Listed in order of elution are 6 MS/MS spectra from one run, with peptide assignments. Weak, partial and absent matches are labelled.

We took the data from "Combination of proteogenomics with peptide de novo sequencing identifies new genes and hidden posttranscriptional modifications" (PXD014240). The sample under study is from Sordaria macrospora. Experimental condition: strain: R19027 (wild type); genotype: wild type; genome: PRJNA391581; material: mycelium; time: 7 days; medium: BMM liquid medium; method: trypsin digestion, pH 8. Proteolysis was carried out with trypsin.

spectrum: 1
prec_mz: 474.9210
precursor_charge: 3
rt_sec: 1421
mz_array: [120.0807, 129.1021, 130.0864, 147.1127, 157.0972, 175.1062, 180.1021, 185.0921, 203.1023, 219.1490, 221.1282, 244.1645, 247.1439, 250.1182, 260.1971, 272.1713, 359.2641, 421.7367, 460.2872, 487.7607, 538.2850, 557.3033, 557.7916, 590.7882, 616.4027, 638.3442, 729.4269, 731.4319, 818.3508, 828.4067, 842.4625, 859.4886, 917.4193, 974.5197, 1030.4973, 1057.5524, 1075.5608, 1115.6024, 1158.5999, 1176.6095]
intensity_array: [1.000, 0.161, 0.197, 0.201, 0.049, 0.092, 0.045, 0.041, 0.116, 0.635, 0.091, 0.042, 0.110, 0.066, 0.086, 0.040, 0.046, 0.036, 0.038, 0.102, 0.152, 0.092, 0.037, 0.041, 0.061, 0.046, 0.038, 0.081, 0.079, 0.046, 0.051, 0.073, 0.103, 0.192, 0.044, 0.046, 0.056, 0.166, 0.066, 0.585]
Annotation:
129.1021 → b2^2
130.0864 → y1-NH3
147.1127 → y1
260.1971 → y2
Assignment: KKDEEEGYALLK (weak)
Observed mass: 1421.741 Da

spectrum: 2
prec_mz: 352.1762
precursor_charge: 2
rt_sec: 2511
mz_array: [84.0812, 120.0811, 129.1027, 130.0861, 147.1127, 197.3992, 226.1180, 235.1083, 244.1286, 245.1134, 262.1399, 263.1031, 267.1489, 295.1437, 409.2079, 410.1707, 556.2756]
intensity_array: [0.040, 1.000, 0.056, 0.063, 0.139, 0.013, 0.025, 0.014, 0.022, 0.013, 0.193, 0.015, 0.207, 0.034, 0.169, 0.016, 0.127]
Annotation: -
Assignment: not identified
Observed mass: 702.338 Da

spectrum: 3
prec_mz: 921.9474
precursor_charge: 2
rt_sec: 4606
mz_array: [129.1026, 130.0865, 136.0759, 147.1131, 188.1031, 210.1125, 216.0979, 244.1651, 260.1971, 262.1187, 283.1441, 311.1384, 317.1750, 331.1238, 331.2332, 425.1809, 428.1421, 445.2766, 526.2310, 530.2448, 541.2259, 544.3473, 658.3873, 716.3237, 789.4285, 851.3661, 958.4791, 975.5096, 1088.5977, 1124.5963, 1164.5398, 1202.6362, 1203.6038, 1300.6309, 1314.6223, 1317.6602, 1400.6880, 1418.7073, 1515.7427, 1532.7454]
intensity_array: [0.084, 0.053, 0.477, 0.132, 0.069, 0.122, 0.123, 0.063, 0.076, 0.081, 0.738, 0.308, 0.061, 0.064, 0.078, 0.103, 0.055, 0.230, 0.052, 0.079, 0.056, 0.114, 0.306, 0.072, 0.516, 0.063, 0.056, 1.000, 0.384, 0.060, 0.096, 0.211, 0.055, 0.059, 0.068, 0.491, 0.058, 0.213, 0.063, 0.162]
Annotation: -
Assignment: no peptide assigned
Observed mass: 1841.880 Da

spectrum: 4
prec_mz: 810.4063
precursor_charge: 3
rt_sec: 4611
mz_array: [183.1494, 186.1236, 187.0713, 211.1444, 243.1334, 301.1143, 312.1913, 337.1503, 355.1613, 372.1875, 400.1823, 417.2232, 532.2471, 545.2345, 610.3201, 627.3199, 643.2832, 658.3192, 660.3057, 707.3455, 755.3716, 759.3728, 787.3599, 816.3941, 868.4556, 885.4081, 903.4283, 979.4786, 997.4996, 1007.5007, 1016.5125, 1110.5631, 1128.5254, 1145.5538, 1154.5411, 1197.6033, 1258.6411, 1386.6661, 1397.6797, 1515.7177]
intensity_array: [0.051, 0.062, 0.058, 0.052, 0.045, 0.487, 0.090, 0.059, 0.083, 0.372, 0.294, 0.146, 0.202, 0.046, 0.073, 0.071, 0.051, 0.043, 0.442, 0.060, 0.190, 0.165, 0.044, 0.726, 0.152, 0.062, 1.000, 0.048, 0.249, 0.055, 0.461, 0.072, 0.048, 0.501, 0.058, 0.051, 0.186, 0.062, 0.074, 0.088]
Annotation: -
Assignment: no confident match
Observed mass: 2428.197 Da

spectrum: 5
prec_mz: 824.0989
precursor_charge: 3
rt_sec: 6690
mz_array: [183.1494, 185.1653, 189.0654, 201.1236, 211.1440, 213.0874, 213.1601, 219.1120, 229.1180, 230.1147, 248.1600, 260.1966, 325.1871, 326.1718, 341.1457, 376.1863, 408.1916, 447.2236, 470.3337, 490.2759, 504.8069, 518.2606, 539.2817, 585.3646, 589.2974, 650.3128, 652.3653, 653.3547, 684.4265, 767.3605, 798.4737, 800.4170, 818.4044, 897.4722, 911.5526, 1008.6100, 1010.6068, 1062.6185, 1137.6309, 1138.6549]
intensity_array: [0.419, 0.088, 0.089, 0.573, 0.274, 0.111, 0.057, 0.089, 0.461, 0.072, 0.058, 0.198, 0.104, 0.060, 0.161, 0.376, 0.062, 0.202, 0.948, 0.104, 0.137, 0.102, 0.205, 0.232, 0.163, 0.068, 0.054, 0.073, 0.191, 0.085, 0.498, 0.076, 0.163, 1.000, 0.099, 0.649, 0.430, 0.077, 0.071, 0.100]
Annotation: -
Assignment: unidentified
Observed mass: 2469.275 Da

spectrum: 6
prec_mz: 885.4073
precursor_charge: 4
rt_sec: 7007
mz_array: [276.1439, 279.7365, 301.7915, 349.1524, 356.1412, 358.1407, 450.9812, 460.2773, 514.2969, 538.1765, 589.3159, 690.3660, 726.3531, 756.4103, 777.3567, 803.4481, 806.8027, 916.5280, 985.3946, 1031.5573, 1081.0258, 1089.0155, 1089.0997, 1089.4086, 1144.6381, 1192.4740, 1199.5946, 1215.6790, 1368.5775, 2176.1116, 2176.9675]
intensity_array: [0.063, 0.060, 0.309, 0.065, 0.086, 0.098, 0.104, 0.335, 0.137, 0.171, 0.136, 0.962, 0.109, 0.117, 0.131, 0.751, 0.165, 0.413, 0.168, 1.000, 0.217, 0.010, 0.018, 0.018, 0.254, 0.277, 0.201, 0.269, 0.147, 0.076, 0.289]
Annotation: -
Assignment: no reliable match
Observed mass: 3537.600 Da